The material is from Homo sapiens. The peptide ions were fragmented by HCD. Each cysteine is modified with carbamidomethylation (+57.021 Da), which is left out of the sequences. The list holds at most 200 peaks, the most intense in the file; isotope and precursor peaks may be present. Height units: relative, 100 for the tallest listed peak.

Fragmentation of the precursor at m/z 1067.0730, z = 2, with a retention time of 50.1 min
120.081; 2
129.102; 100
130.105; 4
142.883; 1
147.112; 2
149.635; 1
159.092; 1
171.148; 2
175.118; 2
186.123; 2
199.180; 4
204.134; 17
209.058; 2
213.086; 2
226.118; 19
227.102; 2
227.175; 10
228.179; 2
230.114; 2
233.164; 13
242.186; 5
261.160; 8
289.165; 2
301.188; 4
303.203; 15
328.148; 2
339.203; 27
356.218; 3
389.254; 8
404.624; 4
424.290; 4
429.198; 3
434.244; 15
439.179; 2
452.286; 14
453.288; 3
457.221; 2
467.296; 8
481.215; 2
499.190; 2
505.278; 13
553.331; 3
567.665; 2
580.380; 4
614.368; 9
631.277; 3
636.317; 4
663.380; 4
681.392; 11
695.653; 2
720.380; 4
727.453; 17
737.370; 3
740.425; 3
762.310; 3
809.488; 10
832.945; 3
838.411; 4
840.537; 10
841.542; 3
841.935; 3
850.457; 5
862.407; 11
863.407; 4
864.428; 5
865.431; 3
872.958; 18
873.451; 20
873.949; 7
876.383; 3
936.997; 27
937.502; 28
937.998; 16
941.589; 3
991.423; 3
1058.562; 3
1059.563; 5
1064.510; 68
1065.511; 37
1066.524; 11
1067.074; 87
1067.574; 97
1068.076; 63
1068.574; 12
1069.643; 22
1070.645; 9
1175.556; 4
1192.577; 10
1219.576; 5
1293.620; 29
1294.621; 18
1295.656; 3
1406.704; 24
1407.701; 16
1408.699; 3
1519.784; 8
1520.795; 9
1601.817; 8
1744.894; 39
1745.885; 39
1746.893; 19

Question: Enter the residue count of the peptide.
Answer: Its length is 19 residues.

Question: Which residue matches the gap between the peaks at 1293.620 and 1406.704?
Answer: The two peaks differ by 113.084; this matches leucine or isoleucine (L/I), residue mass 113.084.

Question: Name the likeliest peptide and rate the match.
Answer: FLKPQIITQPETTMAMVGK
ID confidence: 99%
Alternative assignments: n/a

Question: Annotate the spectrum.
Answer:
147.112: y1
204.134: y2
303.203: y3
434.244: y4
505.278: y5
636.317: y6
737.370: y7
838.411: y8
1064.510: y10
1192.577: y11
1293.620: y12
1406.704: y13
1519.784: y14
1744.894: y16
872.958: y16 2+
936.997: y17 2+
261.160: b2
389.254: b3
614.368: b5
727.453: b6
840.537: b7
941.589: b8
1069.643: b9
850.457: b15 2+
129.102: y1-H2O
186.123: y2-H2O
1175.556: y11-NH3
864.428: y16-NH3 2+
740.425: b13-H2O 2+
841.935: b15-NH3 2+
233.164: a2
1058.562: parent-NH3 2+
1067.074: parent 2+
199.180: internal II-CO
226.118: internal PQ
227.102: internal PE
227.175: internal II
230.114: internal TQ
242.186: internal LK
328.148: internal PET
339.203: internal PQI
429.198: internal PETT
452.286: internal PQII
467.296: internal LKPQ
553.331: internal PQIIT
631.277: internal PETTMA
681.392: internal PQIITQ
120.081: imm. F
130.105: y1-H2O 13C
228.179: internal II 13C
453.288: internal PQII 13C
841.542: b7 13C
937.502: y17 2+ 13C
937.998: y17 2+ 13C2
1065.511: y10 13C
1067.574: parent 2+ 13C
1068.076: parent 2+ 13C2
1068.574: parent 2+ 13C3
1070.645: b9 13C
1294.621: y12 13C
1407.701: y13 13C
1408.699: y13 13C2
1520.795: y14 13C
1745.885: y16 13C
1746.893: y16 13C2

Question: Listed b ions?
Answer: b2, b3, b5, b6, b7, b8, b9 and b15.